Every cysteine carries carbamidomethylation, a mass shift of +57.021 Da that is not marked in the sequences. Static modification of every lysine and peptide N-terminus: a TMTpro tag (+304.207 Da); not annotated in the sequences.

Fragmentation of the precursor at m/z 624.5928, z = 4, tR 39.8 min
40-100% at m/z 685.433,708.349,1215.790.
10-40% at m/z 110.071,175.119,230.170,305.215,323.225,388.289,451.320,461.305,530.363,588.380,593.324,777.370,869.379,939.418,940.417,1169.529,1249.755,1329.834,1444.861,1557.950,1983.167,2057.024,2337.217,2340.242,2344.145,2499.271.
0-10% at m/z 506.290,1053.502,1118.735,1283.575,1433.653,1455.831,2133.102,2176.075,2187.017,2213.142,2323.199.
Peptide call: NSSDCAIDNPKPHK
Confidence in the match: 99%
Also possible: none
Modifications: only the fixed ones
Error: +0.0 ppm
Matched intensity: 37%
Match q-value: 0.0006
Taxon: Rattus norvegicus
Fragment assignments: 110.07 immonium H; 305.22 cleaved tag; 451.32 y1; 506.29 b2; 588.38 y2; 593.32 b3; 685.43 y3; 708.35 b4; 939.42 b6

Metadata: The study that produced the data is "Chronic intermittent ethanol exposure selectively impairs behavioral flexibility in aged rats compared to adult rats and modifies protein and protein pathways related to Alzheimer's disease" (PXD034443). The sample derives from Rattus norvegicus. Sample details: material: hippocampus; time: young adult (8 weeks old at start); tmt mix: ethanol gavage and water gavage rats; fraction: 3. The digestion used trypsin. Acquisition was done on Q Exactive HF.